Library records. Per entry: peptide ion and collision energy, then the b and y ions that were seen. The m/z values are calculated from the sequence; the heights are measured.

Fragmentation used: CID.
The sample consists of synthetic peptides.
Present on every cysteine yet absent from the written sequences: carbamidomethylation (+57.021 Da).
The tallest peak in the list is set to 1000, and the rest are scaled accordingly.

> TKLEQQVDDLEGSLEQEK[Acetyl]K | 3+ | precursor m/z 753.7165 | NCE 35
230.150 10 b2
300.671 20 b5++
317.218 80 y2
343.234 10 b3
364.701 10 b6++
408.727 50 y6++
446.261 90 y3
452.243 10 y7++
471.748 40 b8++
472.277 60 b4
480.753 140 y8++
529.262 60 b9++
545.275 50 y9++
574.320 220 y4
585.804 110 b10++
600.335 70 b5
601.817 50 y10++
650.325 190 b11++
659.330 50 y11++
678.836 180 b12++
703.362 590 y5
716.844 80 y12++
722.352 240 b13++
728.394 50 b6
778.894 250 b14++
816.446 160 y6
827.462 80 b7
830.407 30 y14++
843.415 350 b15++
894.437 30 y15++
903.478 130 y7
907.444 190 b16++
942.489 140 b8
958.958 20 y16++
960.500 350 y8
971.966 200 b17++
1015.500 30 y17++
1057.516 1000 b9
1089.542 90 y9
1170.600 70 b10
1299.643 100 b11
1356.664 20 b12
1443.696 10 b13

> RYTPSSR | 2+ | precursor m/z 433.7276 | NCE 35
175.119 428 y1
262.151 214 y2
274.145 36 y5++
303.156 107 b5++
320.172 179 b2
346.672 214 b6++
349.183 107 y3
355.677 1000 y6++
421.219 607 b3
446.236 464 y4
518.272 107 b4
547.283 322 y5
605.304 357 b5
692.336 322 b6
710.347 536 y6

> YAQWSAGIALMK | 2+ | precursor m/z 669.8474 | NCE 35
235.108 77 b2
278.153 165 y2
316.694 55 y6++
352.212 22 y7++
363.166 352 b3
391.237 220 y3
395.728 22 y8++
462.274 539 y4
488.768 121 y9++
549.246 385 b4
552.797 846 y10++
575.359 77 y5
588.316 66 y11++
632.380 648 y6
636.278 330 b5
703.417 505 y7
707.315 220 b6
764.336 88 b7
790.449 978 y8
877.420 286 b8
948.457 253 b9
976.528 1000 y9
1061.542 330 b10
1104.587 121 y10
1175.624 77 y11
1192.582 220 b11

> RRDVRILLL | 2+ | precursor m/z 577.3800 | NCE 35
245.186 89 y2
313.210 267 b2
314.231 89 y5++
342.207 44 b5++
358.270 22 y3
428.236 178 b3
455.291 378 b7++
471.354 44 y4
499.329 400 y8++
511.833 755 b8++
527.305 67 b4
627.455 44 y5
683.406 111 b5
726.524 1000 y6
796.490 44 b6
841.551 489 y7
909.574 22 b7
1022.658 44 b8

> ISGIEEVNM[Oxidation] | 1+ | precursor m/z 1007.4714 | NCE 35
379.165 60 y3
500.271 60 b5
508.207 70 y4
629.314 220 b6
637.250 130 y5
728.383 1000 b7
750.334 20 y6
807.355 250 y7
842.425 590 b8
894.387 40 y8

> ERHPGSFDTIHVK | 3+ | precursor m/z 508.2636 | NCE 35
147.113 27 y1
192.124 13 y3++
212.109 13 b3++
246.181 93 y2
286.151 80 b2
289.146 107 b5++
299.190 27 y5++
332.662 133 b6++
356.703 40 y6++
383.240 173 y3
406.196 173 b7++
423.210 720 b3
430.237 133 y7++
463.709 347 b8++
473.753 120 y8++
496.324 1000 y4
502.264 894 y9++
514.233 27 b9++
520.263 67 b4
550.790 773 y10++
570.775 93 b10++
577.284 53 b5
597.372 200 y5
619.320 40 y11++
639.305 320 b11++
664.316 40 b6
688.839 213 b12++
697.370 67 y12++
712.399 253 y6
859.467 107 y7
946.499 80 y8
1003.521 40 y9
1140.543 27 b10

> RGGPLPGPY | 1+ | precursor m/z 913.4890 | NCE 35
271.151 20 b3
279.134 300 y2
336.155 90 y3
368.204 50 b4
433.208 1000 y4
481.288 320 b5
546.292 30 y5
578.341 60 b6
635.362 240 b7
643.345 100 y6
700.366 210 y7
732.415 490 b8
757.388 90 y8

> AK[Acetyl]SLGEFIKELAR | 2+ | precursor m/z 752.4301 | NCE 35
242.150 190 b2
246.156 60 y2
329.182 290 b3
359.240 220 y3
388.203 30 b7++
438.769 30 y7++
442.266 30 b4
444.745 20 b8++
488.283 460 y4
499.287 50 b5
503.290 10 y8++
508.792 40 b9++
531.801 510 y9++
573.314 30 b10++
588.343 110 y10++
616.378 600 y5
628.330 110 b6
629.856 160 b11++
631.859 690 y11++
716.912 300 y12++
729.462 510 y6
775.398 100 b7
876.530 570 y7
888.483 210 b8
1005.573 270 y8
1016.578 70 b9
1062.594 1000 y9
1145.620 150 b10
1175.678 280 y10
1258.704 70 b11
1262.710 920 y11
1329.741 70 b12